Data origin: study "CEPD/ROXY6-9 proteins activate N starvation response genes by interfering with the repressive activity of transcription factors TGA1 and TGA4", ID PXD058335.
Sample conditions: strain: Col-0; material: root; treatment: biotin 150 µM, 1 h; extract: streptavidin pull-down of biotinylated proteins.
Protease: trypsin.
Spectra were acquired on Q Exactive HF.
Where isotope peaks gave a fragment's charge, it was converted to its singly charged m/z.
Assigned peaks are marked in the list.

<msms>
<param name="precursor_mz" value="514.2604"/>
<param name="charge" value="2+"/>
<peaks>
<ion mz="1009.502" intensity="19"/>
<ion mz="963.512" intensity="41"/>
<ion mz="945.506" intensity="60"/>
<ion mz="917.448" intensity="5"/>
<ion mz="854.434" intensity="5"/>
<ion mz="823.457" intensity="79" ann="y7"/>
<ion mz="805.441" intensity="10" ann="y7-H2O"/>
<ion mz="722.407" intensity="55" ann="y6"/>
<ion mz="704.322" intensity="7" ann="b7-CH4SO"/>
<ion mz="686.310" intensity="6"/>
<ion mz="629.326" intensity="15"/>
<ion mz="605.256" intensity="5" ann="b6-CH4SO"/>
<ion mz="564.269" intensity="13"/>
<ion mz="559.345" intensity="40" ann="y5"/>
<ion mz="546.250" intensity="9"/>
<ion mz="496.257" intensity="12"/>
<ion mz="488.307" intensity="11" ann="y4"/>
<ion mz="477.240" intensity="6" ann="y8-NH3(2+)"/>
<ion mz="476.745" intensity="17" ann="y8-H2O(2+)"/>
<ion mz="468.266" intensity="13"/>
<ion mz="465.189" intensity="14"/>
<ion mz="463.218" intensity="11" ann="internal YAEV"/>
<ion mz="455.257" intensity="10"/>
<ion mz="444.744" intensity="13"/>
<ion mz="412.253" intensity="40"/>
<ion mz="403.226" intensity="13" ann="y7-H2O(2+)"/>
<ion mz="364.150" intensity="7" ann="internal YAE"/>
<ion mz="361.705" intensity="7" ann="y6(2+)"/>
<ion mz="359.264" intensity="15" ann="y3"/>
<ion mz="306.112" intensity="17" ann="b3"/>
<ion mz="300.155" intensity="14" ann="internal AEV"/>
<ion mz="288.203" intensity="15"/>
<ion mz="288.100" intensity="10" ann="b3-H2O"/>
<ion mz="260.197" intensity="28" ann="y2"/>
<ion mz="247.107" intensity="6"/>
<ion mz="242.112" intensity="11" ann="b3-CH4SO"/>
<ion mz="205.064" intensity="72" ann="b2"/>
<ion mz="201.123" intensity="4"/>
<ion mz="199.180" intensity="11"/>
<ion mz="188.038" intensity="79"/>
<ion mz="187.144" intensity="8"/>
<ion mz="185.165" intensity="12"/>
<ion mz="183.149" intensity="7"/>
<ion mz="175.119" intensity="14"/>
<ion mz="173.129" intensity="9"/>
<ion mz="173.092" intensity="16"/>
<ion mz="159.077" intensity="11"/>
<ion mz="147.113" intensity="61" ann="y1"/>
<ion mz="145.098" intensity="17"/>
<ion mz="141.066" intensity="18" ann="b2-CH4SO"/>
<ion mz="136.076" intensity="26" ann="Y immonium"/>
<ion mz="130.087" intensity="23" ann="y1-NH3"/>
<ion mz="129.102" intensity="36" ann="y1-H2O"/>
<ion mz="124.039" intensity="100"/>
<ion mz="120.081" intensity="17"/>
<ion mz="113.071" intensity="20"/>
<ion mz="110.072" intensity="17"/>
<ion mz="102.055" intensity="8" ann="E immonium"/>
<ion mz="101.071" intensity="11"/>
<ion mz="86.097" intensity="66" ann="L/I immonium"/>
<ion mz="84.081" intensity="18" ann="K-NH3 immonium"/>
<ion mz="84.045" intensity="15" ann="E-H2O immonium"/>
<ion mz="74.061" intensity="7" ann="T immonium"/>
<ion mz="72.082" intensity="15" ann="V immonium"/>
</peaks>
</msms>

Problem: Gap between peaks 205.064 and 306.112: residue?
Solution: That is a gap of 101.048, so it matches threonine (T) (residue mass 101.048).

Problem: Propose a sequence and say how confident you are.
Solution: GM[Oxidation]TYAEVIK
Match confidence: 99%